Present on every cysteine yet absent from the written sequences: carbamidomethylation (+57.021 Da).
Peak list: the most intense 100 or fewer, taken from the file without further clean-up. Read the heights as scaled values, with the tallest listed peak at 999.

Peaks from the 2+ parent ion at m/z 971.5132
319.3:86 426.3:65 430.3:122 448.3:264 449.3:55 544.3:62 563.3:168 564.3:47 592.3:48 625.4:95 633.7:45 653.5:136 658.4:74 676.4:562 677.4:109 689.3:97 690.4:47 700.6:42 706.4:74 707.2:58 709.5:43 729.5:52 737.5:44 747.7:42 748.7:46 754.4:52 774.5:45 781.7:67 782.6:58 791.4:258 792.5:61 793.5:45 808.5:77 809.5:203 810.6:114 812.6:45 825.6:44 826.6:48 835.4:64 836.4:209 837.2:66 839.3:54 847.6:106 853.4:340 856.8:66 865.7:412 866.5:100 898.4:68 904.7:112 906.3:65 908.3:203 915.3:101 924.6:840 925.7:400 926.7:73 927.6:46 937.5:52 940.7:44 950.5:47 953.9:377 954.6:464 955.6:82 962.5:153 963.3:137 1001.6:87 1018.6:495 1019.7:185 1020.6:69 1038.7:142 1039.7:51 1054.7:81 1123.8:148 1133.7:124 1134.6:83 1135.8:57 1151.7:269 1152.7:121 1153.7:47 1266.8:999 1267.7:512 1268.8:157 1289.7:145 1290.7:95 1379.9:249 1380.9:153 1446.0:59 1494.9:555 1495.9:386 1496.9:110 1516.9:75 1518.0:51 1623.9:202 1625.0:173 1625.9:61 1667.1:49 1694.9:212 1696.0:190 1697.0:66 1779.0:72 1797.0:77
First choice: IVGRAGVGVDNIDIDEATK
Confidence: 0.99
Not ruled out: nothing close
Molecular formula: C82H140N24O30
Monoisotopic mass: 1941.0167 Da
Precursor error: -2.5 ppm
Matched intensity: 66%
Bonds covered: 13 of 18
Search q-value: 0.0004
Species: Bacillus subtilis
Neutral mass: 1941.012 Da
Residues the ladder does not order: G3-R4, A5-V7, G8-V9, T18-K19
Assigned peaks: y3+ (319.3), b4+ (426.3), y4-H2O+ (430.3), y4+ (448.3), y4+ 13C (449.3), y5+ (563.3), y5+ 13C (564.3), b7+ (653.5), y6-H2O+ (658.4), y6+ (676.4), y6+ 13C (677.4), y7-NH3+ (774.5), y7+ (791.4), b9+ (809.5), b9+ 13C (810.6), y17++ (865.7), y8+ (904.7), y18++ (915.3), b10+ (924.6), b10+ 13C (925.7), precursor-H2O++ (962.5), y9-NH3+ (1001.6), y9+ (1018.6), y9+ 13C (1019.7), b11+ (1038.7), b11+ 13C (1039.7), y10+ or b12-H2O+ (1133.7), b12+ (1151.7), b12+ 13C (1152.7), b13+ (1266.8), b13+ 13C (1267.7), y12+ (1289.7), y12+ 13C (1290.7), b14+ (1379.9), b14+ 13C (1380.9), b15+ (1494.9), b15+ 13C (1495.9), y15+ (1516.9), y15+ 13C (1518.0), b16+ (1623.9), b16+ 13C (1625.0), b17+ (1694.9), b17+ 13C (1696.0), b18-NH3+ (1779.0)

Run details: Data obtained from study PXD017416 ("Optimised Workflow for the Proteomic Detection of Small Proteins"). Species sampled: Bacillus subtilis subsp. subtilis str. 168. Experimental condition: strain: 168 trp+; material: cells (intracellular proteins); extract: Lys-C digest; method: LTQ Orbitrap Elite, CID. Method used for fragmentation: CID. Fragment tolerance: 0.5 m/z.